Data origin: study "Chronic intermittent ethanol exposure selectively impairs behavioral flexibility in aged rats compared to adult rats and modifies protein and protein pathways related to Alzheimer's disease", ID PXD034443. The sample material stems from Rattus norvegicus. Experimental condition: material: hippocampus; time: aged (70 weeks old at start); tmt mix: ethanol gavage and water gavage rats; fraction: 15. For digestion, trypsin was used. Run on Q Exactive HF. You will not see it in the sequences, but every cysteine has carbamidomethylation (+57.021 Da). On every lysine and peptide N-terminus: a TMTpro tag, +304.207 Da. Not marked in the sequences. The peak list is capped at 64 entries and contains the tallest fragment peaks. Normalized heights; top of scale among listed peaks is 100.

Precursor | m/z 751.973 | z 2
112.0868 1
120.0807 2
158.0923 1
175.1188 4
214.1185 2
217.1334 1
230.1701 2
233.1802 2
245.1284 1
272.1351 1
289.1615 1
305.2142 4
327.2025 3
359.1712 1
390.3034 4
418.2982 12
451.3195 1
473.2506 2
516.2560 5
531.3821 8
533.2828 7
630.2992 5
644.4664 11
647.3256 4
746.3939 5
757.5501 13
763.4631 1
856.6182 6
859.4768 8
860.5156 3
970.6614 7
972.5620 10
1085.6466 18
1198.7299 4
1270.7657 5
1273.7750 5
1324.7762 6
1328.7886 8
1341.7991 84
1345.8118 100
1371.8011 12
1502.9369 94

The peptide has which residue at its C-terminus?
Arginine [R].

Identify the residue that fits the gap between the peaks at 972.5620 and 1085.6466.
Difference 113.0846, in line with leucine or isoleucine (L/I) (residue mass 113.0841).

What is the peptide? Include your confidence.
LLLLVNPFGGR
Posterior probability: 0.99

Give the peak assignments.
112.09 is imm R-17, 120.08 is imm F, 158.09 is y1-17, 175.12 is y1, 272.14 is y3-17, 289.16 is y3, 305.21 is cleaved tag, 327.20 is LVN internal, 359.17 is NPF internal, 390.30 is a1, 418.30 is b1, 516.26 is y5-17, 531.38 is b2, 533.28 is y5, 630.30 is y6-17, 644.47 is b3, 647.33 is y6, 746.39 is y7, 757.55 is b4, 856.62 is b5, 859.48 is y8, 970.66 is b6, 972.56 is y9, 1085.65 is y10, 1502.94 is precursor